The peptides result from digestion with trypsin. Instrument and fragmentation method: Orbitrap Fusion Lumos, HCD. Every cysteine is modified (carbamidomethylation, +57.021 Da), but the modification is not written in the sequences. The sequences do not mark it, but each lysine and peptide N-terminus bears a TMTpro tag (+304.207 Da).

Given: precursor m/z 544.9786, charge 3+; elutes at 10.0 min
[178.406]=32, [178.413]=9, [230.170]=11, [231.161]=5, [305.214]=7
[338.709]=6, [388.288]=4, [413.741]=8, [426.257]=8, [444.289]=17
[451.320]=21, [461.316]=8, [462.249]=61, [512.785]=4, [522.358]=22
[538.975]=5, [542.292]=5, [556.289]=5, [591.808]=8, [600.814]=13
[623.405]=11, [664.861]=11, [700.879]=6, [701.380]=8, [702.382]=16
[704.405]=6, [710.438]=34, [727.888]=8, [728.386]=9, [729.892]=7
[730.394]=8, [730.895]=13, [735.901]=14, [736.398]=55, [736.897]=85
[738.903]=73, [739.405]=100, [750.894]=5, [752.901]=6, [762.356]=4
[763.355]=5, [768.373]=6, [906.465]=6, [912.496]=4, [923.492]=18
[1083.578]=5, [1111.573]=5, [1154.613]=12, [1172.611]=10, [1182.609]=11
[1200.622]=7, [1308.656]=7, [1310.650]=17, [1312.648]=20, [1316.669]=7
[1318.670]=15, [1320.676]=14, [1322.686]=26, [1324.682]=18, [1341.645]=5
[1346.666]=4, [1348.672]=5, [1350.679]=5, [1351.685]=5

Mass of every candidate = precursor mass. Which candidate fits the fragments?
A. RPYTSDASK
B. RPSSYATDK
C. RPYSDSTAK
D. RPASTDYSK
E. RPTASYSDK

The answer is C. Matched b and y ion counts: 7 for A, 6 for B, 14 for C, 6 for D and 6 for E.

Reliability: 99%
Fragment assignments:
mz,ion
231.16,b1²⁺
305.21,tag ion
451.32,y1
461.32,b1
462.25,b5²⁺
522.36,y2
538.98,precursor-H2O³⁺
556.29,b7²⁺
591.81,b8²⁺
623.41,y3
704.41,b3-NH3
710.44,y4
906.47,b5-NH3
912.50,y6
923.49,b5
1083.58,a7
1111.57,b7
1154.61,y8-H2O
1172.61,y8
1182.61,b8